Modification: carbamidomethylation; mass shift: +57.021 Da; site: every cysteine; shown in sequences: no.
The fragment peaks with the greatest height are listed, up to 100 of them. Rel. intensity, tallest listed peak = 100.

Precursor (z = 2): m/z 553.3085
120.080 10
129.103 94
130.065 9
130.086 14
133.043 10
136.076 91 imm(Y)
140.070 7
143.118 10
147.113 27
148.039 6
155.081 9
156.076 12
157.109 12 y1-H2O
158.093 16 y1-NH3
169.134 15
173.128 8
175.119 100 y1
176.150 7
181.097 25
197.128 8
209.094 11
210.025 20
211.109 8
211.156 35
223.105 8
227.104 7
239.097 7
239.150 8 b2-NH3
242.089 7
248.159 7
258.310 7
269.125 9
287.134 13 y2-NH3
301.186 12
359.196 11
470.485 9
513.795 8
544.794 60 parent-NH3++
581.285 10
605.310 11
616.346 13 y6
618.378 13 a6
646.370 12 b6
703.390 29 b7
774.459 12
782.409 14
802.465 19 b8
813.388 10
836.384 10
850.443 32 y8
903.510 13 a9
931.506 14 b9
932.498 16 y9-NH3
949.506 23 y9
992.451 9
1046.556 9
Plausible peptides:
1) RVAYGVGVER [confident, 99%]
Mods: none
Chemical formula: C48H80N16O14
Theoretical neutral mass: 1104.6040 Da
Precursor mass error: -1.4 ppm
Measured neutral mass: 1104.602 Da

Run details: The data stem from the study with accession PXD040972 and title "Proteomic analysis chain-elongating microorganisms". Experimental condition: organism: Clostridium kluyveri-dominated enrichment culture; material: cell pellet; medium: mineral medium. Digestion of the proteins employed trypsin. Instrument: Q Exactive; fragmentation: HCD.